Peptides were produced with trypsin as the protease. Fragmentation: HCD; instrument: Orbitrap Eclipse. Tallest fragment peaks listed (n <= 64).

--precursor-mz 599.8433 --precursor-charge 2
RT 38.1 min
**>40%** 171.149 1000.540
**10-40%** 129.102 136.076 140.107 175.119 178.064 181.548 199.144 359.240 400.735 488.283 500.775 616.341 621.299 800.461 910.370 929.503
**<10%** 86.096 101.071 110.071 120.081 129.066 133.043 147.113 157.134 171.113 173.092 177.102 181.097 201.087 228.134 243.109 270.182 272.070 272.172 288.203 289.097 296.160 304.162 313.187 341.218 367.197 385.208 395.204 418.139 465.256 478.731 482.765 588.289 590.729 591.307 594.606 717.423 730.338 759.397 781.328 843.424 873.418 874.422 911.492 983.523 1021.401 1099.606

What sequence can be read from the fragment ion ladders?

Taking the precursor at m/z 599.8433 with its charge of 2+, we get a neutral mass of 1197.672 Da.

Here is the y series, read from the C-terminus and starting from water plus a proton (19.018):
y1 175.119: +156.101 = R
y ion 359.240: +184.121 = a gap that may be A + L/I (this step gives no order)
y ion 488.283: +129.043 = E
y ion 616.341: +128.058 = Q
y ion 800.461: +184.120 = a gap that may be A + L/I (this step gives no order)
y ion 929.503: +129.042 = E
y ion 1000.540: +71.037 = A
y ion 1099.606: +99.066 = V
MH+ - last y ion: 99.07 = V

Reading from the N-terminal end, the b series starts at a proton (1.007):
b2 199.144: +198.137 = a gap consistent with V + V
b3 270.182: +71.038 = A

Reading, N- to C-terminus: VVAE[184.120 Da]QE[184.121 Da]R (unresolved stretches are given as masses).

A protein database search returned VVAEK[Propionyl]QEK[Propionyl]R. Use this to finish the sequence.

184.120: K[Propionyl], 184.121 by calculation
184.121: K[Propionyl], 184.121 by calculation
The peptide's calculated mass is 1197.672 Da.

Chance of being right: 0.90
Annotation: 101.071 -> immonium Q | 171.113 -> internal VA | 171.149 -> a2 | 173.092 -> internal AE-CO | 175.119 -> y1 | 199.144 -> b2 | 201.087 -> internal AE | 270.182 -> b3 | 313.187 -> internal K[Propionyl]Q | 359.240 -> y2 | 367.197 -> internal AEK[Propionyl]-H2O | 385.208 -> internal AEK[Propionyl] | 400.735 -> y5 2+ | 465.256 -> y6 2+ | 488.283 -> y3 | 500.775 -> y7 2+ | 616.341 -> y4 | 800.461 -> y5 | 911.492 -> y6-H2O | 929.503 -> y6 | 983.523 -> y7-NH3 | 1000.540 -> y7 | 1099.606 -> y8